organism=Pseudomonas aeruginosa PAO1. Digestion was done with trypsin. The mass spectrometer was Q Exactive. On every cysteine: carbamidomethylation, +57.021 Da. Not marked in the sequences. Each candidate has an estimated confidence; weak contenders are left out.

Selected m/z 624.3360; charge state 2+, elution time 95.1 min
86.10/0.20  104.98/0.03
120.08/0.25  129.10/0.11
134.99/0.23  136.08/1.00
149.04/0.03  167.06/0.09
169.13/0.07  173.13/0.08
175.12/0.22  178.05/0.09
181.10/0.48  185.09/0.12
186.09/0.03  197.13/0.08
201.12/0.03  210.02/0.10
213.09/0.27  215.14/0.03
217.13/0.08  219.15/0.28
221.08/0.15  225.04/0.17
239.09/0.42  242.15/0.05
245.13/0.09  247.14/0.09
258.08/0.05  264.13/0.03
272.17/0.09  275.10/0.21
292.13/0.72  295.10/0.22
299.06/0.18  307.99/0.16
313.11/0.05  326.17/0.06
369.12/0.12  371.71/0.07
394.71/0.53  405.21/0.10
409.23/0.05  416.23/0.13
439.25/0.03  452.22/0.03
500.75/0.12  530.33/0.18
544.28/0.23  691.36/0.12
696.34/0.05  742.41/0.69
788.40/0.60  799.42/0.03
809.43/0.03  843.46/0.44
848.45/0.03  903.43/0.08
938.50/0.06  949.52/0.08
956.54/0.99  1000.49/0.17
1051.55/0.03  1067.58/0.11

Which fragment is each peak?
175.12 = y1, 530.33 = y4, 742.41 = y6, 371.71 = y6++, 843.46 = y7, 956.54 = y8, 292.13 = b2, 405.21 = b3, 1067.58 = y9-NH3, 275.10 = b2-NH3, 264.13 = a2, 185.09 = internal-PD-CO, 197.13 = internal-LT-H2O, 213.09 = internal-PD, 215.14 = internal-LT, 242.15 = internal-QL, 326.17 = internal-PDL, 439.25 = internal-PDLI, 86.10 = Imm-L/I, 136.08 = Imm-Y

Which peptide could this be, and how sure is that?
1. YQLTPDLIER (prob. 0.99)
Probable second peptide in the scan: FVPDPFGAPGSR [z=2] - 247.14 = b2, 416.23 = y4, 544.28 = y6, 691.36 = y7, 788.40 = y8, 903.43 = y9, 1000.49 = y10